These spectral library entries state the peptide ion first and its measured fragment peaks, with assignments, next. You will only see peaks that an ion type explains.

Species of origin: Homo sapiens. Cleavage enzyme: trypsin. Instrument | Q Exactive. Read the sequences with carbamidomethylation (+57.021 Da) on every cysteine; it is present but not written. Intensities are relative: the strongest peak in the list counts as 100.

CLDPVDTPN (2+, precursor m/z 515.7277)
* 133.061 -> 11 "y1+"
* 213.087 -> 24 "y2-NH3+"
* 230.113 -> 100 "y2+"
* 246.127 -> 28 "a2+"
* 274.121 -> 8 "b2+"
* 312.154 -> 26 "int(DPV)"
* 331.161 -> 7 "y3+"
* 371.138 -> 5 "b3-H2O+"
* 389.148 -> 26 "b3+"
* 413.203 -> 6 "int(PVDT)"
* 427.181 -> 5 "int(DPVD)"
* 428.178 -> 8 "y4-H2O+"
* 486.201 -> 3 "b4+"
* 528.229 -> 2 "y5-NH3+"
* 585.270 -> 5 "b5+"
* 700.298 -> 5 "b6+"
* 783.337 -> 2 "b7-H2O+"
* 801.343 -> 9 "b7+"
Match confidence: 0.99